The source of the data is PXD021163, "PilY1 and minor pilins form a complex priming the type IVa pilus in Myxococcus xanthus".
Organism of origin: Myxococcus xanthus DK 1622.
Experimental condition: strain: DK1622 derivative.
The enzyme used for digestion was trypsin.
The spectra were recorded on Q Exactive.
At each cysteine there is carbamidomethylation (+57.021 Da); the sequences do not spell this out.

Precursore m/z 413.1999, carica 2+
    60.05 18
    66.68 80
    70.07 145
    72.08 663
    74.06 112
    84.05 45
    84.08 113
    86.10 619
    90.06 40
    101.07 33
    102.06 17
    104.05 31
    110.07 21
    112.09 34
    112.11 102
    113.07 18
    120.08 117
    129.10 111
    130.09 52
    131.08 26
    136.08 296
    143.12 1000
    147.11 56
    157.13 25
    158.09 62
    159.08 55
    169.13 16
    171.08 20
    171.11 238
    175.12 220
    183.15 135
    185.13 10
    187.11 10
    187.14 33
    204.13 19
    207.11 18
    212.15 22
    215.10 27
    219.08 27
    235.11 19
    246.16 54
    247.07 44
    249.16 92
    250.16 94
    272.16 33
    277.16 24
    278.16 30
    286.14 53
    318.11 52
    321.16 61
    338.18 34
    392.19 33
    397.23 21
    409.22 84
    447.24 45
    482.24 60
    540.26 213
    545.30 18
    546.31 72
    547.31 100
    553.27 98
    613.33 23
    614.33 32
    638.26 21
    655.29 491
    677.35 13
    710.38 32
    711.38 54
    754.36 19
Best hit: AVDMAYR (prob. 0.99)
Monoisotopic mass: 824.3851 Da
Precursor mass error: +0.2 ppm
Explained intensity: 56%
Peak assignments:
y1: 175.12
y2: 338.18
y3: 409.22
y4: 540.26
y5: 655.29
y6: 754.36
b2: 171.11
b3: 286.14
y1-NH3: 158.09
y2-NH3: 321.16
y3-NH3: 392.19
y5-NH3: 638.26
a2: 143.12
int. VD-CO: 187.11
int. AY-CO: 207.11
int. VD: 215.10
int. DM-CO: 219.08
int. AY: 235.11
int. DM: 247.07
int. DMA: 318.11
V immonium: 72.08
M immonium: 104.05
R-NH3 immonium: 112.09
Y immonium: 136.08